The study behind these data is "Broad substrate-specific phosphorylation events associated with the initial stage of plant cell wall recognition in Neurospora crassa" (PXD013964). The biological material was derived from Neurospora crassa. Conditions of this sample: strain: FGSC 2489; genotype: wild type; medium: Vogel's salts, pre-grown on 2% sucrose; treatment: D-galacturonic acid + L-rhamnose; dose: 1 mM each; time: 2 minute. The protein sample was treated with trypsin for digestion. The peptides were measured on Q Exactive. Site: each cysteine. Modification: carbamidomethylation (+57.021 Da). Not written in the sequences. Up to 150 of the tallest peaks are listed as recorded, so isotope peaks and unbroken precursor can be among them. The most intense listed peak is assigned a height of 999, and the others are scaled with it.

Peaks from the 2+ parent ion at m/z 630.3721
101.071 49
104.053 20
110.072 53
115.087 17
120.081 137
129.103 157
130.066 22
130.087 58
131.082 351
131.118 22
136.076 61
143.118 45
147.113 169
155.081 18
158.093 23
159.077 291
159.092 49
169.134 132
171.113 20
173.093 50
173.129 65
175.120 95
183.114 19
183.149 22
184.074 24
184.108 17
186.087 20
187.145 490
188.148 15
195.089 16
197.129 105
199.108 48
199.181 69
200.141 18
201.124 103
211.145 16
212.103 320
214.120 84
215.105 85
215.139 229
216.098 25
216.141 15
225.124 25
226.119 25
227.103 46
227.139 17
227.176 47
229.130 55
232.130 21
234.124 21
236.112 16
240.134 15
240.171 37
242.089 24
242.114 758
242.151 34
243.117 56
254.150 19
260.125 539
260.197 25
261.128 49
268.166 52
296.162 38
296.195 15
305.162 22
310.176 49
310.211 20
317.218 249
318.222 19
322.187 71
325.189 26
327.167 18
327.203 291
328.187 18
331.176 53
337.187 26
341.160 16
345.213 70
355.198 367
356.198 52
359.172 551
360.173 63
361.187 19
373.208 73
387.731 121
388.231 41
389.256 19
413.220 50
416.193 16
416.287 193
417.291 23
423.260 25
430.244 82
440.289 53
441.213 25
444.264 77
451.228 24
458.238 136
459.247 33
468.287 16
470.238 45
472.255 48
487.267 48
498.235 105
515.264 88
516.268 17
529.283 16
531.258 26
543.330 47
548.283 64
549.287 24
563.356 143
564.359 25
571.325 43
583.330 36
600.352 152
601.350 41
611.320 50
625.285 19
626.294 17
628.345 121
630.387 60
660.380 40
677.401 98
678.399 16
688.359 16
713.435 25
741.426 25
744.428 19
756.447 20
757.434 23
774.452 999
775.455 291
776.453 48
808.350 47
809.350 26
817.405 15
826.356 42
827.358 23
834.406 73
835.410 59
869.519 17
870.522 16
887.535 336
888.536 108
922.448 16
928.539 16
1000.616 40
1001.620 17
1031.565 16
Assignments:
147.113  y1
260.197  y2
317.218  y3
416.287  y4
563.356  y5
677.401  y6
774.452  y7
387.731  y7++
887.535  y8
1000.616  y9
159.077  b2
260.125  b3
373.208  b4
129.103  y1-H2O
130.087  y1-NH3
660.380  y6-NH3
757.434  y7-NH3
242.114  b3-H2O
355.198  b4-H2O
468.287  b5-H2O
131.082  a2
232.130  a3
345.213  a4
143.118  int(GL-CO)
155.081  int(AT-H2O)
171.113  int(GL)
173.093  int(AT)
183.149  int(LP-CO)
184.108  int(PN-CO)
187.145  int(TI-CO)
197.129  int(TI-H2O)
199.181  int(IL-CO)
211.145  int(LP)
212.103  int(PN)
215.139  int(TI)
227.176  int(IL)
325.189  int(LPN)
359.172  int(PNF)
361.187  int(NFV)
458.238  int(PNFV)
472.255  int(LPNF)
515.264  int(PNFVG)
628.345  int(PNFVGL)
120.081  imm F
188.148  int(TI-CO) isotope
216.141  int(TI) isotope
243.117  b3-H2O isotope
261.128  b3 isotope
318.222  y3 isotope
356.198  b4-H2O isotope
360.173  int(PNF) isotope
388.231  y7++ isotope
417.291  y4 isotope
516.268  int(PNFVG) isotope
564.359  y5 isotope
678.399  y6 isotope
775.455  y7 isotope
776.453  y7 2nd isotope
888.536  y8 isotope
1001.620  y9 isotope
Assignment: SATILPNFVGLK, probability 0.99
Modified residues: none; Elemental formula: C59H98N14O16; Bonds covered: 10 of 11; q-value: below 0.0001; Protein: Small ribosomal subunit protein uS19m (rsm19, Q1K8V2); Protein positions: 41-52; Species: Neurospora crassa; Neutral mass: 1258.730 Da; Order not shown by the fragments: S1-A2